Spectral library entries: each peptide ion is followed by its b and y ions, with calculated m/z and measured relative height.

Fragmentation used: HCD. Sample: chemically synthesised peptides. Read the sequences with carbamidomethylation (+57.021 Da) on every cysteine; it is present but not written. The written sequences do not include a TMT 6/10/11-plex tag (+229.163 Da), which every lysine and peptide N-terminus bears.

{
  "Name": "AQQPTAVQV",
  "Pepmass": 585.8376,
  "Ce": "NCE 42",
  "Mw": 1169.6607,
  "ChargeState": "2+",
  "mass_to_charge": [118.086, 246.145, 301.207, 429.266, 557.324, 654.377, 755.425, 826.462, 925.530],
  "intensity": [40, 70, 150, 460, 1000, 30, 230, 300, 40],
  "label": ["y1", "y2", "b1", "b2", "b3", "b4", "b5", "b6", "b7"]
}

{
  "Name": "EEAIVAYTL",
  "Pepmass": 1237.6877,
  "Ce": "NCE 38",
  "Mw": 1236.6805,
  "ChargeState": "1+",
  "mass_to_charge": [233.150, 359.213, 488.255, 559.292, 672.377, 771.445, 842.482, 1005.545],
  "intensity": [10, 170, 550, 1000, 710, 370, 190, 20],
  "label": ["y2", "b1", "b2", "b3", "b4", "b5", "b6", "b7"]
}

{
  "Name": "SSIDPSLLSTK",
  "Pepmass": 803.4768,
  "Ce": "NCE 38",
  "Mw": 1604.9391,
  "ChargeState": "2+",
  "mass_to_charge": [317.202, 376.276, 404.234, 477.323, 517.318, 564.355, 632.345, 677.440, 729.398, 790.524, 816.430, 877.556, 929.514, 974.608, 1042.598, 1089.635, 1129.630, 1202.719, 1289.751],
  "intensity": [190, 220, 300, 150, 130, 260, 1000, 120, 10, 40, 60, 30, 60, 430, 40, 50, 20, 10, 10],
  "label": ["b1", "y1", "b2", "y2", "b3", "y3", "b4", "y4", "b5", "y5", "b6", "y6", "b7", "y7", "b8", "y8", "b9", "y9", "y10"]
}

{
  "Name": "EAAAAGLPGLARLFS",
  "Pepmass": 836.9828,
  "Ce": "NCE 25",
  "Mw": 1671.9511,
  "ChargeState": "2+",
  "mass_to_charge": [359.213, 430.250, 501.287, 522.303, 572.324, 593.341, 643.361, 654.385, 700.383, 710.927, 784.462, 813.467, 860.499, 1030.604, 1101.641, 1172.679, 1243.716, 1314.753],
  "intensity": [390, 230, 330, 60, 310, 60, 300, 260, 150, 260, 850, 1000, 680, 220, 150, 120, 100, 80],
  "label": ["b1", "b2", "b3", "y4", "b4", "y5", "b5", "b12 2+", "b6", "b13 2+", "b14 2+", "b7", "y8", "y10", "y11", "y12", "y13", "y14"]
}

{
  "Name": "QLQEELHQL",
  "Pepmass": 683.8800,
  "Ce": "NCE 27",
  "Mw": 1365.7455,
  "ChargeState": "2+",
  "mass_to_charge": [260.160, 358.229, 397.219, 471.313, 510.303, 554.303, 599.371, 618.333, 639.346, 728.414, 857.457, 970.541, 1009.531, 1107.600],
  "intensity": [120, 30, 210, 20, 70, 650, 40, 1000, 30, 60, 220, 400, 10, 130],
  "label": ["y2", "b1", "y3", "b2", "y4", "b7 2+", "b3", "b8 2+", "y5", "b4", "b5", "b6", "y8", "b7"]
}

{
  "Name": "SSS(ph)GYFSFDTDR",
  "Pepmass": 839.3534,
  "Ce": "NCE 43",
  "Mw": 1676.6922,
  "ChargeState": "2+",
  "mass_to_charge": [175.119, 290.146, 317.202, 391.194, 404.234, 506.221, 653.289, 740.321, 887.389, 1107.474],
  "intensity": [1000, 90, 290, 720, 70, 60, 50, 60, 50, 50],
  "label": ["y1", "y2", "b1", "y3", "b2", "y4", "y5", "y6", "y7", "y9"]
}

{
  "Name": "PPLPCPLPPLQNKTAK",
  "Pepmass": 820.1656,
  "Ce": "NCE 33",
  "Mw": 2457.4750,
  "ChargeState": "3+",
  "mass_to_charge": [327.223, 376.276, 424.276, 447.313, 453.313, 537.360, 548.361, 574.364, 679.432, 727.958, 784.500, 794.443, 833.027, 891.496, 905.618, 913.042, 956.068, 961.569, 1004.580, 1006.592, 1019.661, 1042.111, 1066.637, 1101.633, 1147.720, 1260.804, 1311.770, 1357.857, 1439.828, 1454.910, 1665.046],
  "intensity": [80, 400, 50, 110, 40, 940, 150, 60, 170, 1000, 20, 530, 100, 40, 70, 30, 30, 190, 360, 70, 130, 30, 30, 20, 100, 60, 30, 230, 20, 630, 70],
  "label": ["b1", "y1", "b2", "y2", "y4 2+", "b3", "y3", "y6 2+", "y8 2+", "y9 2+", "y10 2+", "b5", "y11 2+", "b6", "y4", "y12 2+", "b13 2+", "y13 2+", "b7", "b14 2+", "y5", "b15 2+", "y15 2+", "b8", "y6", "y7", "b10", "y8", "b11", "y9", "y11"]
}